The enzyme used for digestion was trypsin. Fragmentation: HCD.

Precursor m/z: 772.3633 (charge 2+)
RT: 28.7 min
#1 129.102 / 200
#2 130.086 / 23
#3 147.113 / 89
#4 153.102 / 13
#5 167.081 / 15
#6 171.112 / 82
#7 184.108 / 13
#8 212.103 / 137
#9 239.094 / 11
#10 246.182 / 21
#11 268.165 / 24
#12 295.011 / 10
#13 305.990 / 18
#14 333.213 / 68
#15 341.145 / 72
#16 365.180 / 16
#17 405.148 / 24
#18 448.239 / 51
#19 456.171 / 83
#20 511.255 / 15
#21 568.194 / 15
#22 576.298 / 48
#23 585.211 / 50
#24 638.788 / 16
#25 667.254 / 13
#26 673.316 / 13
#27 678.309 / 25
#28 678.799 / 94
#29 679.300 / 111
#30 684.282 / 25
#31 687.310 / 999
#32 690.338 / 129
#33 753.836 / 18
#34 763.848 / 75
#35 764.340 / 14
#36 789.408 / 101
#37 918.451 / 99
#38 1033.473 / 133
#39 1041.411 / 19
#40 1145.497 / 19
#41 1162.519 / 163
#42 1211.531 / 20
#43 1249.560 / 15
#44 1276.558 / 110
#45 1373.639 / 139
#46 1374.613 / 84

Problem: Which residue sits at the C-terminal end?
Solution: Lysine, written K.

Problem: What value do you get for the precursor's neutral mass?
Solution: Evaluating 2 × (m/z − 1.00728) gives 1542.712 Da.

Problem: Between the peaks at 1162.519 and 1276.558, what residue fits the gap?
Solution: The difference is 114.039, which corresponds to asparagine (N), residue mass 114.043.

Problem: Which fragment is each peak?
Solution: 147.113 is y1, 246.182 is y2, 333.213 is y3, 448.239 is y4, 576.298 is y5, 690.338 is y6, 789.408 is y7, 918.451 is y8, 1033.473 is y9, 1162.519 is y10, 1276.558 is y11, 638.788 is y11 2+, 1373.639 is y12, 687.310 is y12 2+, 171.112 is b1, 268.165 is b2, 511.255 is b4, 1211.531 is b10, 129.102 is y1-H2O, 130.086 is y1-NH3, 673.316 is y6-NH3, 1145.497 is y10-NH3, 678.309 is y12-H2O 2+, 678.799 is y12-NH3 2+, 365.180 is b3-NH3, 763.848 is parent-NH3 2+, 184.108 is int(PN-CO), 212.103 is int(PN), 341.145 is int(PNE), 456.171 is int(PNED), 585.211 is int(PNEDE), 684.282 is int(PNEDEV), 679.300 is y12-NH3 2+ 13C

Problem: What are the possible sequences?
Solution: {"[Acetyl]-KPNEDEVNQDSVK": "99%"}

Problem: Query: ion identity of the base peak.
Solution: mz=687.310; ion=y12 2+; description=the last 12 residues (PNEDEVNQDSVK), charge 2+

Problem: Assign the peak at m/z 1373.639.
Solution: What appears at m/z 1373.639 is y12, namely the last 12 residues (PNEDEVNQDSVK), charge 1+.